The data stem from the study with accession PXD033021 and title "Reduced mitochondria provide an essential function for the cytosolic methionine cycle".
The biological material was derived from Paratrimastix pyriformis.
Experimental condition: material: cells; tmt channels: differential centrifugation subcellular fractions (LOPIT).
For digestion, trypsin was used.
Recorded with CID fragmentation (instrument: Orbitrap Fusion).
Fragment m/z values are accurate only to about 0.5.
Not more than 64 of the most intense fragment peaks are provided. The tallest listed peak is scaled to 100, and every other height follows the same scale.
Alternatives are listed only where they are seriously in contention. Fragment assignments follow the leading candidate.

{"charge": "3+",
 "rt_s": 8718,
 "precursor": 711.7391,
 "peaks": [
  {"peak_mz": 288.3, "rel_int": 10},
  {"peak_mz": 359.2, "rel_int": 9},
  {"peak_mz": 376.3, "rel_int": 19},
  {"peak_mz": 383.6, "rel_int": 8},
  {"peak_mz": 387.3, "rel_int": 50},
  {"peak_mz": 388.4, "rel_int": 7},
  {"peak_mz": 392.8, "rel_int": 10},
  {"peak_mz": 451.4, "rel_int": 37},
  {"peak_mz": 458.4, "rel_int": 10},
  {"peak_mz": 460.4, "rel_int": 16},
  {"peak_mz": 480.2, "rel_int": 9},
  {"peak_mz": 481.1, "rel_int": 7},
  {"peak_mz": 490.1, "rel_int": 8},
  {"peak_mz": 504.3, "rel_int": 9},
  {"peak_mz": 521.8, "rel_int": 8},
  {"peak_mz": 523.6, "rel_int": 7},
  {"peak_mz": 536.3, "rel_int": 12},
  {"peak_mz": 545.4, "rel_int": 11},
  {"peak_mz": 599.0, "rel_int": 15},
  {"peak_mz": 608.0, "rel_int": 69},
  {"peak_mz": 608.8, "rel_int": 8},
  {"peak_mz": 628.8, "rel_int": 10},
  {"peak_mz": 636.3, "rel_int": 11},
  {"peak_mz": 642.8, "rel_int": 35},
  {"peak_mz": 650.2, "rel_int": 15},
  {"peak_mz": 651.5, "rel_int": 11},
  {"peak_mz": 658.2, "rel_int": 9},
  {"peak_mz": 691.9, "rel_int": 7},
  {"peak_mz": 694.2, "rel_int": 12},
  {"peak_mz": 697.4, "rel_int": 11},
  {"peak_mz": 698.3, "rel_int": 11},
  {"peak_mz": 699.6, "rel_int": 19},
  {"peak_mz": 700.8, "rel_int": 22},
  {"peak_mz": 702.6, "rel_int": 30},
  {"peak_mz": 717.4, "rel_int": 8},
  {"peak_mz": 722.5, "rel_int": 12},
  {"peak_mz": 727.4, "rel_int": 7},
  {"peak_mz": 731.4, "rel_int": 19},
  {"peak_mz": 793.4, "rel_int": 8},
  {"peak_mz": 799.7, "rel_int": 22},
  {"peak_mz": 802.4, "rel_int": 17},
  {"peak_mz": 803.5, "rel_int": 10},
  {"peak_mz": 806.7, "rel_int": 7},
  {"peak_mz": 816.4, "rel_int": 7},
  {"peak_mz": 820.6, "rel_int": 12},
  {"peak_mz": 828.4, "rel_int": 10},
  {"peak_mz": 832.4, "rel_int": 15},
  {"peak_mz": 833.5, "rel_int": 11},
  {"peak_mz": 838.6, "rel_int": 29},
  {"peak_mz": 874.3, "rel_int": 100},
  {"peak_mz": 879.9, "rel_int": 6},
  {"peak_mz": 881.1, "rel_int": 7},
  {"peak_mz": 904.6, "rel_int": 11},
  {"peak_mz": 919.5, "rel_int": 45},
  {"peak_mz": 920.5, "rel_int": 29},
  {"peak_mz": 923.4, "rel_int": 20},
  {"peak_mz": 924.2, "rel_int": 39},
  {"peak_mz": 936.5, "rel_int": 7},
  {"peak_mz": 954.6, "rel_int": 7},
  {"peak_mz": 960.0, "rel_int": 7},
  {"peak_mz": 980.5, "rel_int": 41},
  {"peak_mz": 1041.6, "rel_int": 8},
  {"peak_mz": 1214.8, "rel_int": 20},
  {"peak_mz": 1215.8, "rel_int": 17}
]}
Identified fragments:
288.3,y2
387.3,y3
388.4,y3 M+1
458.4,y4
545.4,b3
608.0,y11++
642.8,b11-H2O++
651.5,b11++
691.9,y13-H2O++
700.8,y13++
731.4,y6
802.4,b6-H2O
803.5,b6-H2O M+1
820.6,b6
832.4,y7
838.6,b14++
874.3,b15++
919.5,b7
920.5,b7 M+1
980.5,b17++
1214.8,y11
1215.8,y11 M+1
Matches:
* [+229.1629]-LAMTSSVPATLTC[+57.0215]LAVIR - 99%
Precursor mass error: +2.6 ppm; Cleavages seen: 10 of 17; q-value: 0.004; Organism: Paratrimastix pyriformis; Observed mass: 2132.195 Da; Residues whose order the peaks leave open: L1-M3, T4-S5, P8-L11, C13-L14